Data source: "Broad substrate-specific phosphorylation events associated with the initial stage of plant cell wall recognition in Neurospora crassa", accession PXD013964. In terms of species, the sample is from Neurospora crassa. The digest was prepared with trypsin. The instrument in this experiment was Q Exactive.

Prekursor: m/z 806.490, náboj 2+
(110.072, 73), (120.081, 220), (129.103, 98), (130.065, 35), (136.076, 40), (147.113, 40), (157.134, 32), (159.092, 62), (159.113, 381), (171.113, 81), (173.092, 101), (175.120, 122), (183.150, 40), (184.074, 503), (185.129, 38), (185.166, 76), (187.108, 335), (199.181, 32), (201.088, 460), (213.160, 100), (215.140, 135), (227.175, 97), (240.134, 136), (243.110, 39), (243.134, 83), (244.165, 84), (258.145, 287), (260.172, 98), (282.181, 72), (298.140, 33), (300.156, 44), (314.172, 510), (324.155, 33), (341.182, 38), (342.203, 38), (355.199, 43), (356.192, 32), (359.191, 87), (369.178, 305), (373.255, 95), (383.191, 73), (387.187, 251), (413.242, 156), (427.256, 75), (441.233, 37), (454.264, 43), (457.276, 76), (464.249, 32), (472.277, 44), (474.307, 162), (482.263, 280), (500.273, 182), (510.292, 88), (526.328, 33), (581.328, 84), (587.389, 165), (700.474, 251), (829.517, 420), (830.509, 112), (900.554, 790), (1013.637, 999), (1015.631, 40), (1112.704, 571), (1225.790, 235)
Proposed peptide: SVAELVIAEIITLAR(me), uncertain
Measured neutral mass: 1610.965 Da
Fragment ions:
157.134  internal IA-CO
159.113  a2
171.113  internal VA
173.092  internal AE-CO
185.129  internal IA
185.166  internal LV-CO
187.108  b2
199.181  internal II-CO
201.088  internal AE
213.160  internal LV
215.140  internal IT
227.175  internal II
240.134  b3-H2O
243.134  internal EL
258.145  b3
260.172  y2
300.156  internal VAE
314.172  internal AEL
342.203  internal ELV
359.191  a4
369.178  b4-H2O
373.255  y3
387.187  b4
413.242  internal VAEL
427.256  internal IAEI
457.276  y4-NH3
472.277  a5
474.307  y4
482.263  b5-H2O
500.273  b5
581.328  b6-H2O
587.389  y5
700.474  y6
829.517  y7
900.554  y8
1013.637  y9
1112.704  y10
1225.790  y11